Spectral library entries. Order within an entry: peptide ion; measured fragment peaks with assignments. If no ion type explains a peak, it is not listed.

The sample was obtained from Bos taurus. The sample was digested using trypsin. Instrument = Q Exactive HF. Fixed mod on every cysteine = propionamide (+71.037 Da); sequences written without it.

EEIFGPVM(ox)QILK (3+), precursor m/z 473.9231
102.055 [143] = a1, 120.081 [999] = imm. F, 129.102 [366] = y1-H2O, 130.086 [254] = y1-NH3, 147.113 [517] = y1
231.098 [122] = a2, 241.082 [169] = b2-H2O, 259.093 [166] = b2, 260.197 [243] = y2, 354.165 [160] = b3-H2O
373.278 [81] = y3, 389.185 [138] = internal M(ox)QI, 390.751 [159] = y7-CH4SO^2, 422.751 [445] = y7^2, 451.262 [112] = y8^2
501.232 [80] = b4-H2O, 501.339 [187] = y4, 576.264 [180] = b5, 584.379 [172] = y5-CH4SO, 648.374 [445] = y5
747.441 [148] = y6
Assignment confidence: 0.99

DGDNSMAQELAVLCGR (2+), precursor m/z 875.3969
175.119 [260] = y1, 232.140 [345] = y2, 406.187 [668] = y3, 489.160 [302] = b5, 519.269 [999] = y4
618.337 [564] = y5, 674.214 [169] = b7-NH3, 689.374 [777] = y6, 802.460 [610] = y7, 931.505 [491] = y8
1059.566 [775] = y9, 1130.605 [963] = y10, 1261.647 [479] = y11
Assignment confidence: 0.99

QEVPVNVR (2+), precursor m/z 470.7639
70.066 [410] = imm. P, 72.081 [847] = imm. V, 84.045 [160] = imm. E-H2O, 87.056 [68] = imm. N, 101.071 [207] = a1
102.055 [171] = imm. E, 112.087 [79] = imm. R-NH3, 158.092 [51] = y1-NH3, 169.133 [115] = internal VP-CO, 175.119 [240] = y1
197.128 [223] = internal VP, 230.113 [79] = a2, 240.097 [294] = b2-H2O, 241.081 [104] = b2-NH3, 258.108 [206] = b2
292.678 [547] = y5^2, 311.171 [95] = internal PVN, 339.166 [185] = b3-H2O, 357.176 [124] = b3, 388.230 [189] = y3
461.758 [440] = precursor-H2O^2, 487.295 [93] = y4, 567.328 [56] = y5-NH3, 584.351 [999] = y5, 683.421 [251] = y6
Assignment confidence: 0.99